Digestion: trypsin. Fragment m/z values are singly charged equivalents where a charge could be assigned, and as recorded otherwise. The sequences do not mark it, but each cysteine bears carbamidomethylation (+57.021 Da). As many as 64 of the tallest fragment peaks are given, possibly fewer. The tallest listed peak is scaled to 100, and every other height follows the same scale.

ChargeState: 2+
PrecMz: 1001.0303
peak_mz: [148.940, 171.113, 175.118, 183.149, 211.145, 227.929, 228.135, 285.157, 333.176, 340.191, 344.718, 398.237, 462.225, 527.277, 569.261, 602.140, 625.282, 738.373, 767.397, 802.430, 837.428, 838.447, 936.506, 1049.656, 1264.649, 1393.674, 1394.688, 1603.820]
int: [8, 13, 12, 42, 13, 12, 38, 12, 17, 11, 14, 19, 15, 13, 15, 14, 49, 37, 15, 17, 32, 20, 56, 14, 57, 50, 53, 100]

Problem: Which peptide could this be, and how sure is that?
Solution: {"LGLNPIENDVVVLYEGEK": "99%"}

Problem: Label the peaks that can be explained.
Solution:
171.11 b2
183.15 int(PI-CO)
211.15 int(PI)
228.14 int(LN)
285.16 int(GLN)
333.18 y3
398.24 b4
462.23 y4
625.28 y5
738.37 y6
837.43 y7
936.51 y8
1264.65 y11
1393.67 y12
1394.69 y12 isotope
1603.82 y14